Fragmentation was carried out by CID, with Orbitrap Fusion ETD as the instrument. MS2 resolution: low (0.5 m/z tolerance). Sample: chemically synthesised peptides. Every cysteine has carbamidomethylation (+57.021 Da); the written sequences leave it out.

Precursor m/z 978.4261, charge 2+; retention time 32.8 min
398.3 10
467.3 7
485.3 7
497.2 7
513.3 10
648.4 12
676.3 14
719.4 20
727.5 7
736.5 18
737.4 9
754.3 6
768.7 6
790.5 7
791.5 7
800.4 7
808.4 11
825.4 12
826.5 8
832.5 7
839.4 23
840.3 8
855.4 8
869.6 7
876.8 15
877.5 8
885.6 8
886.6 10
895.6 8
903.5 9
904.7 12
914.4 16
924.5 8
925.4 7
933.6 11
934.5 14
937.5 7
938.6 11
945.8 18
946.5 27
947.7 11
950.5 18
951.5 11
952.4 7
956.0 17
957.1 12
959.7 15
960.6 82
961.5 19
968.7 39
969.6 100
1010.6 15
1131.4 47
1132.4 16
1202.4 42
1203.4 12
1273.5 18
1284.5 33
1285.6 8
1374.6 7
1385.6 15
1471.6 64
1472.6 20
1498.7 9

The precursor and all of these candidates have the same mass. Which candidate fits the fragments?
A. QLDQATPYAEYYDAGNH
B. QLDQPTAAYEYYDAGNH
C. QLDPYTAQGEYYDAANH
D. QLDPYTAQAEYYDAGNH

Answer: B
The matched b and y ions number 12 for A, 16 for B, 2 for C and 7 for D.

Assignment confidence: secure, 99%
Peak labels: 969.6 [precursor-H2O 2+], 1471.6 [y_13], 1131.4 [y_9], 1202.4 [y_10], 839.4 [y_7], 1472.6 [y_13 iso1], 736.5 [b_7-H2O or y_13 2+], 950.5 [y_8-H2O], 1273.5 [y_11], 1132.4 [y_9 iso1], 914.4 [y_16 2+], 676.3 [y_6], 1203.4 [y_10 iso1], 825.4 [b_8], 951.5 [y_8-H2O iso1], 808.4 [b_8-NH3], 513.3 [y_5], 398.3 [y_4], 840.3 [y_7 iso1], 485.3 [b_4], 1374.6 [y_12], 727.5 [y_13-H2O 2+], 467.3 [b_4-H2O], 800.4 [y_14 2+], 754.3 [b_7]